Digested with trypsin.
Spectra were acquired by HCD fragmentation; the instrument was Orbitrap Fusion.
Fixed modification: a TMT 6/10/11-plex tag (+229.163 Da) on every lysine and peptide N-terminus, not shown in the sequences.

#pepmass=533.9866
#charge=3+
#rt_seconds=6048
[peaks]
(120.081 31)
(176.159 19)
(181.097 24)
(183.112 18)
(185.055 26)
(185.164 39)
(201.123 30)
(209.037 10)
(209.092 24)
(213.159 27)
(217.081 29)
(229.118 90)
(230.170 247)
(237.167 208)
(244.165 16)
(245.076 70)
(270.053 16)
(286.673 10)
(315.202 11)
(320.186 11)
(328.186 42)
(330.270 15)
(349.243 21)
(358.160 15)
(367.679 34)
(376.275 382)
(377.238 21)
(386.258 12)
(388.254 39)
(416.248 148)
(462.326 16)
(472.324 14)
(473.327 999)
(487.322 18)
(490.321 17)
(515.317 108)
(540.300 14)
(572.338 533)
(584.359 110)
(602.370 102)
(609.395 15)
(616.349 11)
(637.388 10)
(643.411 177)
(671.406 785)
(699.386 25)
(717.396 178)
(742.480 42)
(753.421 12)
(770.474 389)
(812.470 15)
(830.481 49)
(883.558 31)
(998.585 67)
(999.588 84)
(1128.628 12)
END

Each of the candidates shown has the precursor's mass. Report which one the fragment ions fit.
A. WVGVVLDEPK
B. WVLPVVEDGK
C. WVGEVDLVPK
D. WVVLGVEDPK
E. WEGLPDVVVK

WVGVVLDEPK, listed as A. Matched b and y ion counts: 13 for A, 3 for B, 6 for C, 7 for D and 2 for E.

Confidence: very strong, 99%
Annotated peaks:
  185.16 internal VL-CO
  201.12 internal LD-CO
  213.16 internal VL
  217.08 internal DE-CO
  229.12 internal LD
  230.17 intact tag
  237.17 y_2++
  245.08 internal DE
  328.19 internal VLD
  358.16 internal LDE
  376.28 y_1
  388.25 a_1
  416.25 b_1
  473.33 y_2
  487.32 a_2
  515.32 b_2
  572.34 b_3
  584.36 y_3-H2O
  602.37 y_3
  643.41 a_4
  671.41 b_4
  699.39 y_4-H2O
  717.40 y_4
  742.48 a_5
  770.47 b_5
  812.47 y_5-H2O
  830.48 y_5
  883.56 b_6
  998.59 b_7
  999.59 b_7 iso1